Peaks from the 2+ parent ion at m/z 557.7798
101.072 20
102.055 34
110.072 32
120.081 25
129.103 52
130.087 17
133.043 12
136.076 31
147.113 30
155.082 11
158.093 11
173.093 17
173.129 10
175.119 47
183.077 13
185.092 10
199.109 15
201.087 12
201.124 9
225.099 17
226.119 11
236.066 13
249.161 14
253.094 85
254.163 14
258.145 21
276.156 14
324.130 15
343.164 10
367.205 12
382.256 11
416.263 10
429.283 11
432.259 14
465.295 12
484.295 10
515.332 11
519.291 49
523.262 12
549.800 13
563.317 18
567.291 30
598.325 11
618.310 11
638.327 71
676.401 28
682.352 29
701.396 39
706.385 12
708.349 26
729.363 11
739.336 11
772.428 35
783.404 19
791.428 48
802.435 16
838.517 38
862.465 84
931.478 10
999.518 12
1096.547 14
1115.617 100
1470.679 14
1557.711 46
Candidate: DHADITSSIR
Conf.: 0.99
Mods: none; Chemical formula: C45H75N15O18; Monoisotopic mass: 1113.5415 Da; Precursor mass error: +3.2 ppm; Matched intensity: 26%; Backbone bonds with an ion: 6 of 9; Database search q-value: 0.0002; Source protein: Intraflagellar transport protein 140 (Tb10.61.2260, Q388F5); Protein's organism: Trypanosoma brucei; Precursor neutral mass: 1113.545 Da
Peak annotations: 175.119 is y1, 563.317 is y5, 676.401 is y6, 791.428 is y7, 862.465 is y8, 999.518 is y9, 253.094 is b2, 324.130 is b3, 158.093 is y1-NH3, 225.099 is a2, 110.072 is imm. H

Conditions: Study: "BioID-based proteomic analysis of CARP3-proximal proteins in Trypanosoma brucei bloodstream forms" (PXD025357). Organism: Trypanosoma brucei. Digestion was done with trypsin. Spectra were acquired on Q Exactive. Fragment m/z values are singly charged equivalents where a charge could be assigned, and as recorded otherwise.